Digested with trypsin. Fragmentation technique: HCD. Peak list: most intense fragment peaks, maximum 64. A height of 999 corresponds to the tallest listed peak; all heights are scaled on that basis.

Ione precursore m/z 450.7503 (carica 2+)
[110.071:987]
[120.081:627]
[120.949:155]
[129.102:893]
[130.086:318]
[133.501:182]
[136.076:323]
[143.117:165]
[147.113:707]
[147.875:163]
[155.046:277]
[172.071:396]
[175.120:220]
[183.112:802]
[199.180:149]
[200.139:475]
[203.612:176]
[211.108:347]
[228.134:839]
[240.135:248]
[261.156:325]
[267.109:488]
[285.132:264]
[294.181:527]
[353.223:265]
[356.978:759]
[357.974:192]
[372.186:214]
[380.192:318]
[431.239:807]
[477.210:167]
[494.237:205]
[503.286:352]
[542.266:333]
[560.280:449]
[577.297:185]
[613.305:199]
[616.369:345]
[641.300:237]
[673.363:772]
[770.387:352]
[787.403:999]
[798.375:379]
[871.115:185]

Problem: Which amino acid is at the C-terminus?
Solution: Lysine, symbol K.

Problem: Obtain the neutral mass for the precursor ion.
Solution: Take the m/z, subtract 1.00728, multiply what remains by 2, and you get 899.486 Da.

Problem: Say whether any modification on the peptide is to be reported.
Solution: No, none to report.

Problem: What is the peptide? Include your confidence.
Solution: LNIEHFK (prob. 99%)

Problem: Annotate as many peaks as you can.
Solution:
110.071 → imm. H
120.081 → imm. F
129.102 → y1-H2O
130.086 → y1-NH3
147.113 → y1
200.139 → a2
211.108 → b2-NH3
228.134 → b2
267.109 → internal EH
285.132 → internal HF
294.181 → y2
380.192 → internal IEH
431.239 → y3
494.237 → internal NIEH
542.266 → y4-H2O
560.280 → y4
673.363 → y5
770.387 → y6-NH3
787.403 → y6

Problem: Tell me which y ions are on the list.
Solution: y1, y2, y3, y4, y5 and y6.

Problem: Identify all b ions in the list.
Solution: b2.

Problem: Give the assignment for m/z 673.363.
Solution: The peak at m/z 673.363 belongs to y5, i.e. the last 5 residues (IEHFK), charge 1+.